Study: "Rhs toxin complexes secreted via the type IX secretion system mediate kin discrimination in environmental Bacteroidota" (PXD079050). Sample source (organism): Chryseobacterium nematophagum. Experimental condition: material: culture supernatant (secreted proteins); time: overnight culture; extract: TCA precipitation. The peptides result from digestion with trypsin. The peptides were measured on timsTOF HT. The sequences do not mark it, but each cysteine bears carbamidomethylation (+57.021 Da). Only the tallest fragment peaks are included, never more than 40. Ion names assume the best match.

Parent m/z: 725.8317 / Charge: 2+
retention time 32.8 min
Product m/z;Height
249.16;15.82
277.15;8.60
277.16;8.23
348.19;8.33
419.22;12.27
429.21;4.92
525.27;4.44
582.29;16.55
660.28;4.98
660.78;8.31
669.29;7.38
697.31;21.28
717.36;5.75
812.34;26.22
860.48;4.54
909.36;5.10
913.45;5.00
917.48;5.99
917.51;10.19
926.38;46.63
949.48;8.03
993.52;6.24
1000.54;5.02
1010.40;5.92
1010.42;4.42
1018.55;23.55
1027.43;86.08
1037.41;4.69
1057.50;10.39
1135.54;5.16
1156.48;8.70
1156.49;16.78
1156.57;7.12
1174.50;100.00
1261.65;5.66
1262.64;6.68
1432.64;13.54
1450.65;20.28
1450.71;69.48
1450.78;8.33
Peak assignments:
* 249.16 = a2
* 277.16 = b2
* 348.19 = y3
* 419.22 = y4
* 525.27 = b4
* 582.29 = y5
* 660.28 = y11-H2O++
* 669.29 = y11++
* 697.31 = y6
* 812.34 = y7
* 909.36 = y8-NH3
* 926.38 = y8
* 1010.40 = y9-NH3
* 1027.43 = y9
* 1156.49 = y10-H2O
* 1174.50 = y10
* 1450.65 = prec
Shortlist:
1. LYFTNDDYANSK (prob. 0.99)
Monoisotopic mass: 1449.6412 Da
Matched intensity: 63%
Backbone bonds with an ion: 9 of 11
Neutral mass: 1449.649 Da
Order not fixed by the main ion series: N10-K12